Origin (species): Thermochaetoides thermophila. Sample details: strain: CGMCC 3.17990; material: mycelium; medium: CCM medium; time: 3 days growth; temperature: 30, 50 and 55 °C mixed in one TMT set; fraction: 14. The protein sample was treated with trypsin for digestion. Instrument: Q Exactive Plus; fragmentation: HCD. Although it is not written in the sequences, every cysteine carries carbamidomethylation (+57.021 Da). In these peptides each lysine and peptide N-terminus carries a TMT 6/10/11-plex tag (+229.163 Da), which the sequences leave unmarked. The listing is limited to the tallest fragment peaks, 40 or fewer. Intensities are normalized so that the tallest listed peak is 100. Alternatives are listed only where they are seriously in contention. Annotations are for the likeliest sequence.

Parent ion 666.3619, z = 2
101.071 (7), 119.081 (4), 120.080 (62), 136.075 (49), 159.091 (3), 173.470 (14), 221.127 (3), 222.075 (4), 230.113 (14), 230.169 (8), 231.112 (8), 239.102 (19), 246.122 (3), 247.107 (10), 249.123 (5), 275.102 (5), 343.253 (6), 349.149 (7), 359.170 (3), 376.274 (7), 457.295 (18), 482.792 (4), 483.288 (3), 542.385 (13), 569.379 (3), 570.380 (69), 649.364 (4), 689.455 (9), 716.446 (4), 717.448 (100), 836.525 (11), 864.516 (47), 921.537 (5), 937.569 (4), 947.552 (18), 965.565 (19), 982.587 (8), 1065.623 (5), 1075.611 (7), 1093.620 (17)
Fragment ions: [(239.102, "y2"), (343.253, "b1"), (457.295, "b2"), (570.380, "b3"), (717.448, "b4"), (864.516, "b5"), (965.565, "b6"), (1093.620, "b7"), (349.149, "y3-H2O"), (947.552, "b6-H2O"), (1075.611, "b7-H2O"), (542.385, "a3"), (689.455, "a4"), (836.525, "a5"), (937.569, "a6"), (1065.623, "a7"), (221.127, "internal-FT-CO"), (230.113, "internal-TQ"), (231.112, "internal-FT-H2O"), (249.123, "internal-FT"), (101.071, "immonium Q"), (120.080, "immonium F"), (136.075, "immonium Y"), (230.169, "cleaved tag")]
Rank 1: LNLFFTQYG (99%)
Precursor mass error: -2.4 ppm
Source protein: Uncharacterized protein (CTHT_0013550, G0S1G8)
Species: Chaetomium thermophilum
Neutral mass: 1330.709 Da
Termini: one end was not made by the enzyme
Residues whose order the peaks leave open: Y8-G9